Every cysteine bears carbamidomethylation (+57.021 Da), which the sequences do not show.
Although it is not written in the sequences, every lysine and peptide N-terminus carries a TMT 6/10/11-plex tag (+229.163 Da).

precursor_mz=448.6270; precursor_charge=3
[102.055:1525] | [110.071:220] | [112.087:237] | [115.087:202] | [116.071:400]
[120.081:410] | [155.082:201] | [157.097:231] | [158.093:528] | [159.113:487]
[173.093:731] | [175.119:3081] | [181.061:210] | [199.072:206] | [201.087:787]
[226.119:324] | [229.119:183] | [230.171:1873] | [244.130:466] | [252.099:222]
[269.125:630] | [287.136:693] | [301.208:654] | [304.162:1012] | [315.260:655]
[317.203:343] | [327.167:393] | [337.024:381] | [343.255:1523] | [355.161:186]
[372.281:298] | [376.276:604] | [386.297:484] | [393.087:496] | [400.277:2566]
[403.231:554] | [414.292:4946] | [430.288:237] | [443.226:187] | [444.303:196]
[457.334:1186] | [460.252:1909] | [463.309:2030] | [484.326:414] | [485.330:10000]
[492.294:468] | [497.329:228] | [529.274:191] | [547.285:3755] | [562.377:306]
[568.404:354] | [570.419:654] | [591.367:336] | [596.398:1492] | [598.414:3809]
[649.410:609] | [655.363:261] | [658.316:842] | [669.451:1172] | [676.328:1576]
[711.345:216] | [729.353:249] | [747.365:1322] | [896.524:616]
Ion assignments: y1 +K (376.28); y2 +S (463.31); y3 +V (562.38); y4 +S (649.41); b1 +A (301.21); b2 +V (400.28); b3 +P (497.33); b4 +V (596.40); a2 (372.28); a4 (568.40); cleaved tag (230.17)
ID: AVPVVSVSK - 0.90
PTMs: only the fixed ones
Molecular formula: C56[13C]8H112N12[15N]2O16
Calculated mass: 1342.8590 Da
Intensity explained: 17%
Organism: Homo sapiens
Neutral mass: 1342.859 Da
Residues whose order the peaks leave open: none

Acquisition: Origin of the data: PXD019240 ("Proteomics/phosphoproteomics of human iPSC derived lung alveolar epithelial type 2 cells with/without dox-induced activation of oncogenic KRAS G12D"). The sample under study is from Homo sapiens. The sample: strain: iPSC line with NKX2-1 GFP and SFTPC tdTomato reporters; material: iPSC-derived alveolar epithelial type 2 cells; genotype: doxycycline-inducible KRAS G12D in AAVS1; extract: whole proteome; tmt mix: doxycycline vs vehicle. Digested with trypsin. These spectra were measured on Q Exactive HF-X. Note that fragments of known charge are reported as if singly charged.